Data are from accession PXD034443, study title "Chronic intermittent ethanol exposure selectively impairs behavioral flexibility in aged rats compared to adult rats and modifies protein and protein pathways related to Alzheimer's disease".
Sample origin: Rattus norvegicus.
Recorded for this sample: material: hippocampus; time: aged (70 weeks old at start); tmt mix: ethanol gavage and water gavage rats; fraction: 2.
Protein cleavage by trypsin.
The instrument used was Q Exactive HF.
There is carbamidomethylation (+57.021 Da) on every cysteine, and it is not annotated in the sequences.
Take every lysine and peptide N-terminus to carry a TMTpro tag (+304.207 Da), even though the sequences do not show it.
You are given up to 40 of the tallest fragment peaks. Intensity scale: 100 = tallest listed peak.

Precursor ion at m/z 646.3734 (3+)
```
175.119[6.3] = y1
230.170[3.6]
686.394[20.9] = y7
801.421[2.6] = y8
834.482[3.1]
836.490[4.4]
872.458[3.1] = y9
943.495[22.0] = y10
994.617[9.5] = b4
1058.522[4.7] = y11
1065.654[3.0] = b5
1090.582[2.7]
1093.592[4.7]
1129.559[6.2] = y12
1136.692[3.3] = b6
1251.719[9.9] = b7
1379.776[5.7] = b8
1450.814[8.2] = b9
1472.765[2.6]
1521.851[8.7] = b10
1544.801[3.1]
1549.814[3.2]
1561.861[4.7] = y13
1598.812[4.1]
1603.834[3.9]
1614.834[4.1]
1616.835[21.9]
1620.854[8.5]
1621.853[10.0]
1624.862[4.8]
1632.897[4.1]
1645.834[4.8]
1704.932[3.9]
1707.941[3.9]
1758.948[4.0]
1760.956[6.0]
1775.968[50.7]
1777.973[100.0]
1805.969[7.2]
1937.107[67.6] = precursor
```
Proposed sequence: AKADAADQAAVAAR
Estimated probability: 0.99
Molecular formula: C70[13C]14H143N21[15N]4O26
Calculated monoisotopic mass: 1936.0987 Da
Bonds covered: 11 of 13
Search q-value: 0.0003
Protein match: Junctophilin (Jph1, A6JF93)
Position in protein: 386-399
Precursor neutral mass: 1936.098 Da
Residues the ladder does not order: V11-A13